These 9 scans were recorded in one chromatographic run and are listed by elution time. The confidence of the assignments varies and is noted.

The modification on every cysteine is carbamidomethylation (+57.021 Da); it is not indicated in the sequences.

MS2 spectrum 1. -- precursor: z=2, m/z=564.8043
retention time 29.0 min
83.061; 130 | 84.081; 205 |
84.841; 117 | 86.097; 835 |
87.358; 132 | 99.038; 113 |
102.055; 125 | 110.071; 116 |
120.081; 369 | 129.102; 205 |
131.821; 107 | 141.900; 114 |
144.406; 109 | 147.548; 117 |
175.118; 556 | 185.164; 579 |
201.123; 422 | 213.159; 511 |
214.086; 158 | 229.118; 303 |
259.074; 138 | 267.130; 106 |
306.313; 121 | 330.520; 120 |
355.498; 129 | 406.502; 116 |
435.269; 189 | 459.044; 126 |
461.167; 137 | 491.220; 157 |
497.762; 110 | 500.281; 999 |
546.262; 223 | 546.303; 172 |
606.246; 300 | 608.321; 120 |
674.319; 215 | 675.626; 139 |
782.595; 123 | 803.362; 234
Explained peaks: 86.097 -> imm(L/I) | 102.055 -> imm(E) | 175.118 -> y1 | 185.164 -> a2 | 213.159 -> b2 | 546.262 -> y4 | 674.319 -> y5 | 803.362 -> y6
Best hit: VLLEQQQDR
Estimated confidence: very high, 99%
Next best: n/a
Intensity explained: 35%
Bonds covered: 5 of 8
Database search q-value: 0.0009
Protein match: DNA-damage inducible protein 2 (DDI2, A0A671WG76)

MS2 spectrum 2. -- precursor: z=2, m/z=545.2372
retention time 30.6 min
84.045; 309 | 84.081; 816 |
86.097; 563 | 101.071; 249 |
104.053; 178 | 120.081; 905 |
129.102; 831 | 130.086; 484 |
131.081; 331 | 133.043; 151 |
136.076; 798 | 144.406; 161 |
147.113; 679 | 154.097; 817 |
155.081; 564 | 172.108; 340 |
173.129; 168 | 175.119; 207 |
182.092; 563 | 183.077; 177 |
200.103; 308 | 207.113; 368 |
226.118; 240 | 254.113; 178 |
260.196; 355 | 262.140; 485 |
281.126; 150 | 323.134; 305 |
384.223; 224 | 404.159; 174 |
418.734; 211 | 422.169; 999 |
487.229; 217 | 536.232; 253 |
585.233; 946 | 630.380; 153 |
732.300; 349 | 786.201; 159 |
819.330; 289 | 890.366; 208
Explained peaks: 84.045 -> imm(Q-17) | 84.081 -> imm(K-17) | 101.071 -> a1 | 120.081 -> imm(F) | 129.102 -> y1-18 | 130.086 -> y1-17 | 133.043 -> imm(C(cam)) | 136.076 -> imm(Y) | 147.113 -> y1 | 172.108 -> a2 | 182.092 -> b2-18 | 183.077 -> b2-17 | 200.103 -> b2 | 254.113 -> b3-17 | 262.140 -> y2 | 404.159 -> y3-18 | 422.169 -> y3 | 487.229 -> b5-18 | 536.232 -> precursor-18^2+ | 585.233 -> y4 | 732.300 -> y5 | 819.330 -> y6 | 890.366 -> y7
Best hit: QAASFYCDK
Estimated confidence: very high, 99%
Next best: n/a
Intensity explained: 67%
Bonds covered: 7 of 8
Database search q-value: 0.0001
Protein match: 4-hydroxyphenylpyruvate dioxygenase (hpda, A0A671TRB6)

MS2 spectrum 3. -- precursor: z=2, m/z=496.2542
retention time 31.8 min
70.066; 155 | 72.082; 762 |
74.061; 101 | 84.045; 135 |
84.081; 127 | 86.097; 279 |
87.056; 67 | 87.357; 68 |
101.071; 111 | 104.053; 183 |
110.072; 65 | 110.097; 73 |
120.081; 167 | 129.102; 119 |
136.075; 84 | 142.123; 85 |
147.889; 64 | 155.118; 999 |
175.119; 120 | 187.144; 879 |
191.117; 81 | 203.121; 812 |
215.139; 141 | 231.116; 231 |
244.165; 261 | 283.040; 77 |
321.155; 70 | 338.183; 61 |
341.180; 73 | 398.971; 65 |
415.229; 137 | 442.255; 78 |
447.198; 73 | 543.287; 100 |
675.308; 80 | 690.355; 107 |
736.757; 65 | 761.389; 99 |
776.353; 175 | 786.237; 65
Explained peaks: 70.066 -> imm(P) | 72.082 -> imm(V) | 84.045 -> imm(Q-17) | 84.081 -> imm(K-17) | 87.056 -> imm(N) | 101.071 -> imm(Q) | 104.053 -> imm(M) | 120.081 -> imm(F) | 129.102 -> y1-18 | 203.121 -> a2 | 231.116 -> b2 | 244.165 -> y2 | 341.180 -> y3-17 | 415.229 -> y4 | 447.198 -> internal-FQGN | 543.287 -> y5 | 690.355 -> y6 | 761.389 -> y7
Best hit: VMAFQGNPK
Estimated confidence: very high, 99%
Next best: n/a
Intensity explained: 50%
Bonds covered: 5 of 8
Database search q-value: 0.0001
Protein match: Legumain (LGMN, A0A671XDK9)

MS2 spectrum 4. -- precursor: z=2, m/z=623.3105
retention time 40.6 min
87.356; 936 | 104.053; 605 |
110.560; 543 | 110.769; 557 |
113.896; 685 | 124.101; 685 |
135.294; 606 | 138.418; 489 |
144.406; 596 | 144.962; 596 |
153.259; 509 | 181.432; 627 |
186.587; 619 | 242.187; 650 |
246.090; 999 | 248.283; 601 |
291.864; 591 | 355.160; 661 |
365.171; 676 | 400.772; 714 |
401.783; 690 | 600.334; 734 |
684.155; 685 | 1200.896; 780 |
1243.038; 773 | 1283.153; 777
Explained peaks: 104.053 -> imm(M) | 246.090 -> b2 | 600.334 -> y5
Best hit: MNLASEPQEVK
Estimated confidence: low, 60%
Next best: something unlisted - low, 40%

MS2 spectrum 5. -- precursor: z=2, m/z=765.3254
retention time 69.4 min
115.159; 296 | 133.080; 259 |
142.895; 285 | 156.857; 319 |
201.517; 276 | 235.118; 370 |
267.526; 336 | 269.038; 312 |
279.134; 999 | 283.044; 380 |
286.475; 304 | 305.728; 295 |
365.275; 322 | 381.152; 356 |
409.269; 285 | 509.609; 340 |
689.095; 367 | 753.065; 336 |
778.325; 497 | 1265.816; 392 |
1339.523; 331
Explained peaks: 279.134 -> y2 | 381.152 -> b4 | 778.325 -> b7
Best hit: DAGHPHYPFNDPY
Estimated confidence: high, 90%
Next best: n/a
Intensity explained: 24%
Bonds covered: 3 of 12
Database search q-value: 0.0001
Protein match: alcohol dehydrogenase (NADP(+)) (AKR1A1, A0A671UXD9)

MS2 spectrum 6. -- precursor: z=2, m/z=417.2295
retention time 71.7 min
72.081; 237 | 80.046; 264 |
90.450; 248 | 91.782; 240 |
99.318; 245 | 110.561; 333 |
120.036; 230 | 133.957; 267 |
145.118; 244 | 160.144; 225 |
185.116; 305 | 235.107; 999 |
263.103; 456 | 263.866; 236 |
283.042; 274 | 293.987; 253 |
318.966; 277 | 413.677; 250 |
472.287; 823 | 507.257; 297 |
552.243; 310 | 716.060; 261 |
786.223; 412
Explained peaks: 72.081 -> imm(V) | 235.107 -> a2 | 263.103 -> b2 | 472.287 -> y4
Best hit: DFVPSLR
Estimated confidence: high, 85%
Next best: something unlisted - very low, 15%
Intensity explained: 33%
Bonds covered: 2 of 6
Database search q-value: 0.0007
Protein match: Solute carrier organic anion transporter family member (LOC115595510, A0A671Y4N4)

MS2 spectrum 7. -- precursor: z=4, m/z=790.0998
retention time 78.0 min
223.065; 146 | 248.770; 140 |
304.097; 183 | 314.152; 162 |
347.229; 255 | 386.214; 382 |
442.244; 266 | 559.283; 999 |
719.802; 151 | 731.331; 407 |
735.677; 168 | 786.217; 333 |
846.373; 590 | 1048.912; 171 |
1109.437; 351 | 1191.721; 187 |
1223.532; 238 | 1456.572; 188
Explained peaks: 304.097 -> internal-MGD | 559.283 -> y6 | 731.331 -> y8 | 846.373 -> b16^2+ | 1109.437 -> y11
Best hit: CGLANPHTTHCLGSGQIMISCMGDPSGNGK
Estimated confidence: low, 60%
Next best: something unlisted - low, 40%

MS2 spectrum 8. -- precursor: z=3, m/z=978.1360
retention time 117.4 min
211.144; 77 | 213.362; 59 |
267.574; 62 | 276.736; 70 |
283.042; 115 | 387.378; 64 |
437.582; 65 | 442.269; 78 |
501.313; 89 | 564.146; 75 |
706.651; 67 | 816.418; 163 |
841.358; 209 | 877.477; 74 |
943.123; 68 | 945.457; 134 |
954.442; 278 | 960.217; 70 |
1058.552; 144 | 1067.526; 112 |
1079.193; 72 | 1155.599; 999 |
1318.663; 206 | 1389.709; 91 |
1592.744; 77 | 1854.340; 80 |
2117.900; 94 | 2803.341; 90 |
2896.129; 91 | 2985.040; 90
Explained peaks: 211.144 -> internal-PL | 501.313 -> y4 | 816.418 -> y7 | 841.358 -> b7 | 945.457 -> y8 | 954.442 -> b8 | 1058.552 -> y9 | 1067.526 -> b9 | 1155.599 -> y10 | 1318.663 -> y11 | 1389.709 -> y12 | 2803.341 -> y24
Best hit: EHNQNFAILQCTSAYPLEAEDVNLR
Estimated confidence: high, 90%
Next best: n/a
Intensity explained: 65%
Bonds covered: 11 of 24
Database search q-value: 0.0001
Protein match: N-acetylneuraminate-9-phosphate synthase (NANS, A0A671UX62)

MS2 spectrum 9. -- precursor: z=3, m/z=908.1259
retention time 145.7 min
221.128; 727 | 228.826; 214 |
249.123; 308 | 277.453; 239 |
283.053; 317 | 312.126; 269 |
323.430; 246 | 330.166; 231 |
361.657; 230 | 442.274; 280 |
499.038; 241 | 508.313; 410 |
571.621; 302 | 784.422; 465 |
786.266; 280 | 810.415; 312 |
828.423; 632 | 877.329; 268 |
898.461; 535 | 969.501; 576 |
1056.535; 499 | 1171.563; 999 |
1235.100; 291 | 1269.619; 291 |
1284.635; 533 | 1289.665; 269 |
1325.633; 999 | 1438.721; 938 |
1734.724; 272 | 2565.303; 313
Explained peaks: 221.128 -> a2 | 249.123 -> b2 | 330.166 -> internal-TLD | 508.313 -> y4 | 784.422 -> y6 | 810.415 -> b7-18 | 828.423 -> b7 | 898.461 -> y7 | 969.501 -> y8 | 1056.535 -> y9 | 1171.563 -> y10 | 1284.635 -> y11 | 1325.633 -> b12 | 1438.721 -> b13
Best hit: FTLDLTHPVEDGILDSANFETFLK
Estimated confidence: high, 90%
Next best: n/a
Intensity explained: 65%
Bonds covered: 10 of 23
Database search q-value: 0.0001
Protein match: Large ribosomal subunit protein eL22 (RPL22L1, A0A671X954)

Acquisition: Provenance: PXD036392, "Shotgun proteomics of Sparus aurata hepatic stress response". Source species: Sparus aurata. The proteins underwent trypsin digestion. For these measurements the instrument was Q Exactive.